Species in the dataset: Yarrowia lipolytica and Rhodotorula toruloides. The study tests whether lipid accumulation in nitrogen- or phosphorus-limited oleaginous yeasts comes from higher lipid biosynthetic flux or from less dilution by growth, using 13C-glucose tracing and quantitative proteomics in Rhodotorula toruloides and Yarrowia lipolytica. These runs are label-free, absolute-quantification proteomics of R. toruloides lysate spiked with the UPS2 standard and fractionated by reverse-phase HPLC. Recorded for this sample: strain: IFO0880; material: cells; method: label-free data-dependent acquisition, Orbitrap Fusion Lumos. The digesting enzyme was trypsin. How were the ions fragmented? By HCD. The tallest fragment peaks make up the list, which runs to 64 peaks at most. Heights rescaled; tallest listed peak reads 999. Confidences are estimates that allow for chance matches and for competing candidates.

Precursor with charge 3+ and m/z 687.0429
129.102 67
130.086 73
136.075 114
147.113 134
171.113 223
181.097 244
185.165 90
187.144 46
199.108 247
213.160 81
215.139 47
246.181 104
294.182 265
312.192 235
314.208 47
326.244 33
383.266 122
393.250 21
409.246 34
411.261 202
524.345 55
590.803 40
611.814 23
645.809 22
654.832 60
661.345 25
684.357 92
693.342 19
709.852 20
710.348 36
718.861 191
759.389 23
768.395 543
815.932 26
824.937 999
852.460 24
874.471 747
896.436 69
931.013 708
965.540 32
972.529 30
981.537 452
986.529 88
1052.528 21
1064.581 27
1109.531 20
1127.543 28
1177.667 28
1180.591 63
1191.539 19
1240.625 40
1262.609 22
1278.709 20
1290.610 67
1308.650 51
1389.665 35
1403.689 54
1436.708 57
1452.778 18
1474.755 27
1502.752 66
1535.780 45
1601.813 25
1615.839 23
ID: PTLVIVQQGARPDSSTYVK (almost certain)
PTMs: none
Chemical formula: C91H151N25O29
Calculated monoisotopic mass: 2058.1110 Da
Precursor error: -2.0 ppm
Bond coverage: 14 of 18
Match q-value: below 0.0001
Precursor neutral mass: 2058.107 Da
Residues the ladder does not order: G9-A10, P12-D13, S14-T16
Annotated peaks: y1-18 129.102 | y1-17 130.086 | immonium Y 136.075 | y1 147.113 | a2 171.113 | b2-18 181.097 | LV-28 internal 185.165 | TL-28 internal 187.144 | b2 199.108 | LV internal 213.160 | TL internal 215.139 | y2 246.181 | b3-18 294.182 | b3 312.192 | TLV internal 314.208 | LVI internal 326.244 | a4 383.266 | b4-18 393.250 | y3 409.246 | b4 411.261 | b5 524.345 | y11^2 590.803 | y12^2 654.832 | y6 684.357 | y13-18^2 709.852 | y13-17^2 710.348 | y13^2 718.861 | y14-18^2 759.389 | y14^2 768.395 | y15-18^2 815.932 | y15^2 824.937 | y16^2 874.471 | y8 896.436 | y17^2 931.013 | y18-18^2 972.529 | y18^2 981.537 | y9 1052.528 | y11 1180.591 | y12 1308.650 | y13 1436.708 | y14 1535.780